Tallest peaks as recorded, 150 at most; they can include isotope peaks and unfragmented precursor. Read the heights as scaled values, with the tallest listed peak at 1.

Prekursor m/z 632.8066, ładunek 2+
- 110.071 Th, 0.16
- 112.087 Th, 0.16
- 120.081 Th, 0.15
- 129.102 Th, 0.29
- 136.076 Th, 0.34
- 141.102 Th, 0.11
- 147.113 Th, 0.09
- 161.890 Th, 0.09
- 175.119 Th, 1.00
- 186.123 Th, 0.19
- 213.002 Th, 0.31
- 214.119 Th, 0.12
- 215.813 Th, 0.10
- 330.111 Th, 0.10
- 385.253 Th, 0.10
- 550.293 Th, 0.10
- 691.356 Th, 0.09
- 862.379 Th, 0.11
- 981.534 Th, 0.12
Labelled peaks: 175.119 [y1] | 112.087 [Imm-R-NH3] | 120.081 [Imm-F] | 862.379 [b7] | 550.293 [y4]
Suggested sequence: GDRAWEFIDR, 0.90
Chemical formula: C56H81N17O17
Theoretical neutral mass: 1263.5996 Da
Precursor mass error: -0.8 ppm
Intensity explained: 41%
Bonds covered: 3 of 9
Precursor neutral mass: 1263.599 Da
Residues the ladder does not order: G1-E6, I8-D9

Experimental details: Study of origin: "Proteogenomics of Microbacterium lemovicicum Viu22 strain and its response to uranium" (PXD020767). Source organism: Microbacterium sp. LEw-1055. Sample conditions: strain: Viu22. For digestion, trypsin was used. Data were collected on Q Exactive HF.